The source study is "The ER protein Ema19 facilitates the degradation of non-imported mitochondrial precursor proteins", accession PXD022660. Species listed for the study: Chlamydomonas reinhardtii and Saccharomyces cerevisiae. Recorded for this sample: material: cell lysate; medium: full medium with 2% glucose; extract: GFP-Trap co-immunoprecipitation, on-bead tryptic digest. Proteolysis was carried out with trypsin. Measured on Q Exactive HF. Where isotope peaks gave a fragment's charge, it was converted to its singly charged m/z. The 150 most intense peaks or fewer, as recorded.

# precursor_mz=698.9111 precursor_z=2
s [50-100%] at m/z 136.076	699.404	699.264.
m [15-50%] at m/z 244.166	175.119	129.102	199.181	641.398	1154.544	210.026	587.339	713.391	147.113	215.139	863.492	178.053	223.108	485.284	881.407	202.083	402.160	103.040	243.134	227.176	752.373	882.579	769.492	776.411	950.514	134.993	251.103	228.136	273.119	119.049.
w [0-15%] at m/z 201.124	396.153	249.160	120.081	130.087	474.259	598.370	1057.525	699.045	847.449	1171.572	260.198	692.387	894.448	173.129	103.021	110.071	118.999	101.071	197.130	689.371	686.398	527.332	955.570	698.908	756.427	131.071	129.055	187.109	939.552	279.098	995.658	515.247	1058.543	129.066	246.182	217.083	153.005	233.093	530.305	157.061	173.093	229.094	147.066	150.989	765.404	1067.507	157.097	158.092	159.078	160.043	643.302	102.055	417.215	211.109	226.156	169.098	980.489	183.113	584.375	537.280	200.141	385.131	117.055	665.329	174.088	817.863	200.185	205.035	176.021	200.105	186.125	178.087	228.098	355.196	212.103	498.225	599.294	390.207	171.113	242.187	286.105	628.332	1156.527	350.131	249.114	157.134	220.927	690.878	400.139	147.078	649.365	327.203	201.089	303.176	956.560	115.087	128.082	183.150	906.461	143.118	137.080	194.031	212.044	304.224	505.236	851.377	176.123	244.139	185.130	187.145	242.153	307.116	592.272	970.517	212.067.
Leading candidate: SNAEILKGPVQIK
Chance of being right: 99%
Other candidates: none close
PTMs: none
Molecular formula: C62H109N17O19
Calculated mass: 1395.8086 Da
Share of listed intensity explained: 18%
Cleavages seen: 9 of 12
Source protein: AP-1 complex subunit mu-1-I (APM1, Q00776)
Neutral mass: 1395.808 Da
Peak identities: imm(Q) (101.071), imm(E) (102.055), y1-H2O (129.102), y1-NH3 (130.087), y1 (147.113), a2 (174.088), b2 (202.083), y2-H2O (242.187), y2 (260.198), b3 (273.119), b4-NH3 (385.131), b4 (402.160), b5-NH3 (498.225), b5 (515.247), y5 (584.375), y11++ (598.370), b6 (628.332), y6 (641.398), prec++ (698.908), b7 (756.427), y7 (769.492), y8 (882.579), y9 (995.658)